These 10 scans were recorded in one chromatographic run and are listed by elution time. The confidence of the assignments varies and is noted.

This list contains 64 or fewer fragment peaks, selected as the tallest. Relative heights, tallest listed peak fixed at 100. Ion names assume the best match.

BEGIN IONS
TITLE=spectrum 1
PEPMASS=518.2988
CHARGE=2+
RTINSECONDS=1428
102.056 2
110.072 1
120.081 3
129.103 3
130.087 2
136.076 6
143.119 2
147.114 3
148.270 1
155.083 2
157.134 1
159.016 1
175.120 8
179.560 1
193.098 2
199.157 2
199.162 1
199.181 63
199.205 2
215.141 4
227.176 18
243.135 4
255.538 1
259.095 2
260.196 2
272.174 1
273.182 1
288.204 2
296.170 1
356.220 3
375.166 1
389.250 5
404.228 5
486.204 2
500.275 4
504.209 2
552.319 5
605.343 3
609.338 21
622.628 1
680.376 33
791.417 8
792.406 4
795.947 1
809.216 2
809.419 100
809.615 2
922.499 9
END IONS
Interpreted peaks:
  288.204 y2 +VR(me)
  389.250 y3 +T
  552.319 y4 +Y
  609.338 y5 +G
  680.376 y6 +A
  809.419 y7 +E
  922.499 y8 +I
  227.176 b2 +LI
  356.220 b3 +E
  296.170 y5-H2O++
  199.181 a2
  215.141 internal IE-CO
  243.135 internal IE
  102.056 imm. E
  136.076 imm. Y
Proposed peptide: LIEAGYTVR(me) [0.40]

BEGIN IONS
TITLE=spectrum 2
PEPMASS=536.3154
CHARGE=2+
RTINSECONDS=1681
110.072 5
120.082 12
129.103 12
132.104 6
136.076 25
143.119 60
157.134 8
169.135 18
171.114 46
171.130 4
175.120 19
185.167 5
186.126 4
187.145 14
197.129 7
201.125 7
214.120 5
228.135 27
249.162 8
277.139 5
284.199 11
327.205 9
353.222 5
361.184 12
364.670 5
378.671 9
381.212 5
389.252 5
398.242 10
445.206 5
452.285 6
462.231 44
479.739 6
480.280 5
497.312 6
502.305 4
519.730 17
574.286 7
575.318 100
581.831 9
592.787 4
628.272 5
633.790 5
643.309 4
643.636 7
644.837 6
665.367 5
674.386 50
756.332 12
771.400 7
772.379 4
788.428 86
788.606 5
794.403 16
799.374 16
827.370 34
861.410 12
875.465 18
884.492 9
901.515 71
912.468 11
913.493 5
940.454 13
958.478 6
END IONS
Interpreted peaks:
  175.120 y1 +R
  361.184 y3 +GE
  462.231 y4 +T
  575.318 y5 +L
  674.386 y6 +V
  788.428 y7 +N
  901.515 y8 +L
  171.114 b2 +AV
  284.199 b3 +L
  398.242 b4 +N
  497.312 b5 +V
  445.206 y4-NH3
  771.400 y7-NH3
  884.492 y8-NH3
  381.212 b4-NH3
  480.280 b5-NH3
  143.119 a2
  186.126 internal NV-CO
  214.120 internal NV
  228.135 internal LN
  327.205 internal VLN
Proposed peptide: AVLNVLTGER [0.99]
Modified residues: none | Calculated mass: 1070.6084 Da | Cleavages seen: 7 of 9 | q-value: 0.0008 | Specificity: one end was not made by the enzyme | Order taken from the database: A1-V2, G8-E9

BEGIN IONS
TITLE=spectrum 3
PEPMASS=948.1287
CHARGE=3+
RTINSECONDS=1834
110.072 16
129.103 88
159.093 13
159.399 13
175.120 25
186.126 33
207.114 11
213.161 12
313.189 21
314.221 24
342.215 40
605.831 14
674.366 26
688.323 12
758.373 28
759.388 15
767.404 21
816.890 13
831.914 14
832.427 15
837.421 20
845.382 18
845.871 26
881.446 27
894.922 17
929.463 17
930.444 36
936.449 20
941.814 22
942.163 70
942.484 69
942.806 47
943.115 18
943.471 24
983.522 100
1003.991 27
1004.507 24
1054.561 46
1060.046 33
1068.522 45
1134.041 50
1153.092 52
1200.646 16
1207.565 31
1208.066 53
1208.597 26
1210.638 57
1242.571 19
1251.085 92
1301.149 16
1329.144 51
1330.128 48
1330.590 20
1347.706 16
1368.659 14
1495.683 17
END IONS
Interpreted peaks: -
Proposed peptide: unknown

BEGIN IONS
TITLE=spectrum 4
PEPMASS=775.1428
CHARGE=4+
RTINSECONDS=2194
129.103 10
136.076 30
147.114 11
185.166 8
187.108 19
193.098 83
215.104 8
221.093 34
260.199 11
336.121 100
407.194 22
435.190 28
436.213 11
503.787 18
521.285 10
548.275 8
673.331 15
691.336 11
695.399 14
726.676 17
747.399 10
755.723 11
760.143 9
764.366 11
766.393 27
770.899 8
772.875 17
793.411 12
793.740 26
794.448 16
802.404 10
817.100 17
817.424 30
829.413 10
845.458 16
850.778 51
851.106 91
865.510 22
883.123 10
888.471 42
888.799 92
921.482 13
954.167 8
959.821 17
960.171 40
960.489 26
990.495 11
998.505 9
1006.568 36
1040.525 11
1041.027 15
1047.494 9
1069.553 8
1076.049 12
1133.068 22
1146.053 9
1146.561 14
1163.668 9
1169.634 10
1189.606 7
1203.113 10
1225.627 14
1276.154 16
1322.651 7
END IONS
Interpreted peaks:
  147.114 y1 +K
  260.199 y2 +I
  1006.568 y9
  503.787 y9++
  1169.634 y10 +Y
  921.482 y15++
  1040.525 y17++ +TH
  1076.049 y18++ +A
  1133.068 y19++ +N
  755.723 y19+++
  1189.606 y20++ +I
  793.411 y20+++
  817.100 y21+++ +A
  850.778 y22+++ +T
  888.471 y23+++ +I
  959.821 y25+++ +DV
  221.093 b2 +GY
  336.121 b3 +D
  435.190 b4 +V
  548.275 b5 +I
  129.103 y1-H2O
  193.098 a2
  407.194 a4
  770.899 parent-NH3++++
  187.108 internal DV-CO
  215.104 internal DV
  136.076 imm. Y
  793.740 y20+++ 13C
  851.106 y22+++ 13C
  888.799 y23+++ 13C
  1041.027 y17++ 13C
Proposed peptide: GYDVITAINATHDRTHYYPGHDNLLIK [0.99]
Modified residues: none | Calculated mass: 3096.5417 Da | Cleavages seen: 14 of 26 | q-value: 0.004 | Specificity: one end was not made by the enzyme | Order taken from the database: G1-Y2, T11-H12, D13-Y17, P19-L25

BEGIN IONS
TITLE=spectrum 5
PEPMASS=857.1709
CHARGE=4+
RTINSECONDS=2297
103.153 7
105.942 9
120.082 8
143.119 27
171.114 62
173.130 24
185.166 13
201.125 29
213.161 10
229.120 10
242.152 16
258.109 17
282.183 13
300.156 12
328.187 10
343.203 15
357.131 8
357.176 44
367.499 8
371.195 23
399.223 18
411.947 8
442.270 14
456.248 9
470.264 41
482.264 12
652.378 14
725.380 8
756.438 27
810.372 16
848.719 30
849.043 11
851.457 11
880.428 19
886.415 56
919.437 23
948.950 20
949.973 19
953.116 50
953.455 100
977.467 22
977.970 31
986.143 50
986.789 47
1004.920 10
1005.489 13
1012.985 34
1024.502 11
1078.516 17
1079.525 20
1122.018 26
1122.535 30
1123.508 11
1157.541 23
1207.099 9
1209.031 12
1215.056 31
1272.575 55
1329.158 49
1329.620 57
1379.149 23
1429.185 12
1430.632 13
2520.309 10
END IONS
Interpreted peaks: -
Proposed peptide: not identified

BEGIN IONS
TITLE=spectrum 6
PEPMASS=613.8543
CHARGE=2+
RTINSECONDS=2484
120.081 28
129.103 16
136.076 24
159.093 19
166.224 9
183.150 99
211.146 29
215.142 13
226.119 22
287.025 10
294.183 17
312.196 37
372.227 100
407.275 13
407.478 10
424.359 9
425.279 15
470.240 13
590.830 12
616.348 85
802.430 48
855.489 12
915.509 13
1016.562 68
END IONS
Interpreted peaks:
  372.227 y3 +PQK
  616.348 y5 +PF
  802.430 y6 +W
  915.509 y7 +L
  1016.562 y8 +T
  211.146 b2 +PI
  312.196 b3 +T
  425.279 b4 +L
  855.489 b7 +WPF
  129.103 y1-H2O
  294.183 b3-H2O
  183.150 a2
  215.142 internal IT
  226.119 internal PQ
  470.240 internal PFPQ
  120.081 imm. F
  159.093 imm. W
Proposed peptide: PITLWPFPQK [0.99]
Modified residues: none | Calculated mass: 1225.6859 Da | Cleavages seen: 5 of 9 | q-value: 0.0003 | Order taken from the database: P1-I2, P6-F7, P8-K10

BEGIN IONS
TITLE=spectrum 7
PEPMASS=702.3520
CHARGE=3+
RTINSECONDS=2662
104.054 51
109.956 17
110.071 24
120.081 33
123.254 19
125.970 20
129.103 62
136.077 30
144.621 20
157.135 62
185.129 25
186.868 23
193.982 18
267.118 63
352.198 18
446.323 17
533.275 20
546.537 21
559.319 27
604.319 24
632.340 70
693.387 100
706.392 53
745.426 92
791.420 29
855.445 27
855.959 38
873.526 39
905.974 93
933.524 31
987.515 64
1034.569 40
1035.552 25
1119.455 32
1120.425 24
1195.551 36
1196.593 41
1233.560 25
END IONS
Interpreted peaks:
  533.275 y4
  632.340 y5 +V
  745.426 y6 +L
  873.526 y7 +K
  791.420 y13++
  855.445 y14++ +Q
  905.974 y15++ +T
  604.319 y15+++
  987.515 y16++ +Y
  1119.455 b9
  267.118 a2
  157.135 internal AI-CO
  185.129 internal AI
  104.054 imm. M
  136.077 imm. Y
Proposed peptide: MYTQEMLEAIKLVEQTR plus a sodium ion in place of a proton (+21.982 Da), site not determined [0.90]

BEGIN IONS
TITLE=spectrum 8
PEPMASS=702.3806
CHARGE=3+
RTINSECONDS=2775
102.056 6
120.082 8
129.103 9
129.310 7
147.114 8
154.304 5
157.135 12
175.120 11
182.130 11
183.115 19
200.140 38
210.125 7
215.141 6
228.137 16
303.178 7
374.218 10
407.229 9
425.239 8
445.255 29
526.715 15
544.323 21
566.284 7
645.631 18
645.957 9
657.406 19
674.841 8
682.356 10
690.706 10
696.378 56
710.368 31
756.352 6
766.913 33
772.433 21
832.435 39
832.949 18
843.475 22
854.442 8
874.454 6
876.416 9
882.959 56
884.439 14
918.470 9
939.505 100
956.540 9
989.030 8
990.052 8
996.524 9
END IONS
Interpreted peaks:
  175.120 y1 +R
  303.178 y3 +GA
  374.218 y4 +A
  445.255 y5 +A
  544.323 y6 +V
  657.406 y7 +L
  772.433 y8 +D
  843.475 y9 +A
  228.137 b2 +QV
  210.125 b2-H2O
  200.140 a2
Proposed peptide: QVYAMLAQNGALADLVAAGAR as its M+2 isotope [0.95]
Modified residues: none | Calculated mass: 2102.0943 Da | Cleavages seen: 9 of 20 | Order taken from the database: Q1-V2, Y3-L12, G19-A20

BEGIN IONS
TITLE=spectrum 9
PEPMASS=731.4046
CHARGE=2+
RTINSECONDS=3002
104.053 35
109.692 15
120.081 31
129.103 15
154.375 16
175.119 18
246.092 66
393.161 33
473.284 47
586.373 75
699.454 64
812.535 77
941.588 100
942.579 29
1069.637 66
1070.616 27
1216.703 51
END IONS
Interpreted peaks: -
Proposed peptide: unidentified

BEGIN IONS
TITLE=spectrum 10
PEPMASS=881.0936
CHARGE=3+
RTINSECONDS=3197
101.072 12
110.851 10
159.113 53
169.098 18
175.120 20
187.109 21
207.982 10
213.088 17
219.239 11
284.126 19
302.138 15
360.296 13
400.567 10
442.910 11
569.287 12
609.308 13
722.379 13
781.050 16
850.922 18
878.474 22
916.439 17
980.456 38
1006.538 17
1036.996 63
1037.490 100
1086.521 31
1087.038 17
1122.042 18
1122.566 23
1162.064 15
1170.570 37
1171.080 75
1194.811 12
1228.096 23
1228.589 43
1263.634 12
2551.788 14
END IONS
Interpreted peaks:
  175.120 y1 +R
  609.308 y5
  722.379 y6 +I
  878.474 y8 +GV
  1006.538 y9 +Q
  1263.634 y11 +QE
  980.456 y17++
  1036.996 y18++ +L
  1086.521 y19++ +V
  1122.042 y20++ +A
  1170.570 y21++ +P
  1228.096 y22++ +D
  187.109 b2 +SV
  302.138 b3 +D
  569.287 b6 +PAV
  1162.064 y21-NH3++
  169.098 b2-H2O
  284.126 b3-H2O
  159.113 a2
  213.088 internal DP
  101.072 imm. Q
  1037.490 y18++ 13C
  1171.080 y21++ 13C
  1228.589 y22++ 13C
Proposed peptide: SVDPAVLEMIDVAQEQGVITAFDR, carrying a calcium ion in place of two protons (+37.947 Da) at an undetermined site [0.90]

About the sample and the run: Material from Desulfofundulus sp. TPOSR was analysed. Experimental condition: strain: TPOSR (DSM 110707); genome: GCF_011393055.1; material: cells; treatment: lactate (20 mM) as electron donor; time: mid-exponential phase. Protease for the digest: trypsin. Spectra from Orbitrap Exploris 480, fragmentation method HCD.